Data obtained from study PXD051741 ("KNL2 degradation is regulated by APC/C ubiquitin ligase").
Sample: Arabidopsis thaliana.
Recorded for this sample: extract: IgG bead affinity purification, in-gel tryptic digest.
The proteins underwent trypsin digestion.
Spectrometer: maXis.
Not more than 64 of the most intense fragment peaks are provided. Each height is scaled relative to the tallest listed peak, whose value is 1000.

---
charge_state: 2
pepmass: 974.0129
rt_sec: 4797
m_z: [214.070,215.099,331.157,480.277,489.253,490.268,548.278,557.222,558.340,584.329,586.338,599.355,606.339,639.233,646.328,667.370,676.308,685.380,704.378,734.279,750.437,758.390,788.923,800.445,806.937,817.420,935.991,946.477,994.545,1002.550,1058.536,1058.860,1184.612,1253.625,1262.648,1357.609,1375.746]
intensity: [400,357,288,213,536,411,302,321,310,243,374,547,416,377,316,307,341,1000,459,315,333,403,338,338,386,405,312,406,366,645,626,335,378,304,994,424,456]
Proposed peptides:
* ELESLLGFLQNEIQSAR (prob. 0.90)
Mods: none
Calculated monoisotopic mass: 1946.0109 Da
Intensity explained: 25%
Bonds covered: 4 of 16
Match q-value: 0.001
Observed mass: 1946.011 Da
Stretches of unproven order: E1-L5, G7-L9, N11-R17
Peak identities: 667.370 = b6-H2O | 685.380 = b6 | 817.420 = y7 | 1002.550 = b9 | 1262.648 = y11 | 1375.746 = y12